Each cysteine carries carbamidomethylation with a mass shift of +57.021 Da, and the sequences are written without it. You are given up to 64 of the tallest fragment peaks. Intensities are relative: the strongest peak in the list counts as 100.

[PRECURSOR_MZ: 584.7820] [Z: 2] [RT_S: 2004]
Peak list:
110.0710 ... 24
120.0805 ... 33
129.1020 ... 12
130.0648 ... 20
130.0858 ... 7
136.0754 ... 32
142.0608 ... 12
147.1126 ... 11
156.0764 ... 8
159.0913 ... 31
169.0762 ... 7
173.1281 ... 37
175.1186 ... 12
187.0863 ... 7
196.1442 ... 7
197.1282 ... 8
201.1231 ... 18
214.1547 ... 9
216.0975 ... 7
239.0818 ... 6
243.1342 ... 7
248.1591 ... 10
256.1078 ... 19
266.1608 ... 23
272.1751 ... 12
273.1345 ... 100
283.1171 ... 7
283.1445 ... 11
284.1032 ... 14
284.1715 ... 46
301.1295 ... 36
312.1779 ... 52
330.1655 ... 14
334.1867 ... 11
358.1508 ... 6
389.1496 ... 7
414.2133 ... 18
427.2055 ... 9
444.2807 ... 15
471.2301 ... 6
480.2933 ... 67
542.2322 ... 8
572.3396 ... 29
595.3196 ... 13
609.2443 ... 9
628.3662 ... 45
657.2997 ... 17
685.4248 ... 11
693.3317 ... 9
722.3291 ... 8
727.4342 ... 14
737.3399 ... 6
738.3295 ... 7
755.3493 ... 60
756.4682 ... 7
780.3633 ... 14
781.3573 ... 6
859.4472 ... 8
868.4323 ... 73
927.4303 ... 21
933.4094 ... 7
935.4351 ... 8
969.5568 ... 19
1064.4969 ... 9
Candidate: WNMAEKAYR (fairly confident)
Molecular formula: C52H77N15O14S | Explained intensity: 25% | Backbone bonds with an ion: 2 of 8 | Species: Saccharomyces cerevisiae
Fragment matches:
136.0754 → imm(Y)
159.0913 → imm(W)
175.1186 → y1
273.1345 → a2
283.1171 → b2-H2O
284.1032 → b2-NH3
301.1295 → b2
868.4323 → y7
Probable co-eluting peptide: TVEIVPSPISK/2 at m/z 585.34, with y1 147.1126, b2 201.1231, b3 330.1655, y4 444.2807, y6 628.3662, y7 727.4342, y9 969.5568

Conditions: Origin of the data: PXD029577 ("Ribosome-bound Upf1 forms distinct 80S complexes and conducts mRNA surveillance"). The sample under study is from Saccharomyces cerevisiae. The study asks when and how the nonsense-mediated mRNA decay factors Upf1, Upf2 and Upf3 associate with ribosomes in yeast. FLAG-tagged wild-type and mutant Upf proteins were immunopurified with their bound ribosomes, and the input and immunopurified ribosome fractions were analysed by mass spectrometry. Biological triplicates of each strain were measured in technical triplicate. Sample details: method: Orbitrap Fusion Lumos, C-terminal FLAG tag dataset. Protease: trypsin.